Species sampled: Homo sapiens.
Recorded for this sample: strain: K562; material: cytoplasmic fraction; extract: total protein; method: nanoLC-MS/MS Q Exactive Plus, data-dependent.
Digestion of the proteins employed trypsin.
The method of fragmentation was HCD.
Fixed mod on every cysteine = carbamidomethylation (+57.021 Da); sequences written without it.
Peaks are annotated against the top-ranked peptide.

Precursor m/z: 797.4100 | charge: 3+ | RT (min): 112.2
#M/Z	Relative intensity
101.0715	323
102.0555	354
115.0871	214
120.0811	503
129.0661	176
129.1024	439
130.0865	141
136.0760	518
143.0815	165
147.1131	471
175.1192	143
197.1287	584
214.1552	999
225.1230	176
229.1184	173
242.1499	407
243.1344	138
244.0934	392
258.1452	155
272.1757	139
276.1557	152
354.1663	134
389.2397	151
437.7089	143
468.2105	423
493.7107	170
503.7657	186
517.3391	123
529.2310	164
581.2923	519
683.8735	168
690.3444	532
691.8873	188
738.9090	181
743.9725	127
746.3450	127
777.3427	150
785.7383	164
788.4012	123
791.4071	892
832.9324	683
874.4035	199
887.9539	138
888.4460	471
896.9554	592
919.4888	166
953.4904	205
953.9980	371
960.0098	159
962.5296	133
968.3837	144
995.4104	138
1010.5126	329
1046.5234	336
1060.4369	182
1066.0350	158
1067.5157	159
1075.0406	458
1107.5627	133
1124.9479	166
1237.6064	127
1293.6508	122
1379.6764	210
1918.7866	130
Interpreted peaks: {"214.16": "a(2)+", "791.41": "precursor-H2O+++", "832.93": "y(15)++", "896.96": "y(16)++", "690.34": "y(12)++", "581.29": "b(5)-NH3+", "147.11": "y(1)+", "888.45": "y(16)-NH3++", "1075.04": "y(19)++", "129.10": "y(1)-H2O+", "468.21": "b(4)-NH3+", "242.15": "b(2)+", "244.09": "int(EN)", "954.00": "y(17)++ iso1", "102.06": "E immonium", "1010.51": "y(18)++", "101.07": "a(1)+", "1379.68": "y(12)+", "953.49": "y(17)++", "503.77": "y(8)++", "225.12": "b(2)-NH3+", "919.49": "y(7)+", "1066.04": "y(19)-H2O++", "258.15": "y(2)-H2O+", "276.16": "y(2)+", "389.24": "y(3)+", "130.09": "y(1)-NH3+", "243.13": "int(IE)", "887.95": "y(16)-H2O++", "354.17": "b(3)-NH3+", "1107.56": "y(9)+", "517.34": "y(4)+", "788.40": "y(14)-H2O++"}
Plausible peptides:
* QIENLQATLGSQTSSWEKLEK - 99%
Molecular formula: C103H168N28O37
Monoisotopic mass: 2389.2125 Da
Matched intensity: 64%
Bonds covered: 13 of 20
From protein: TATA element modulatory factor (TMF1, P82094)
Protein positions: 774-794
Precursor neutral mass: 2389.208 Da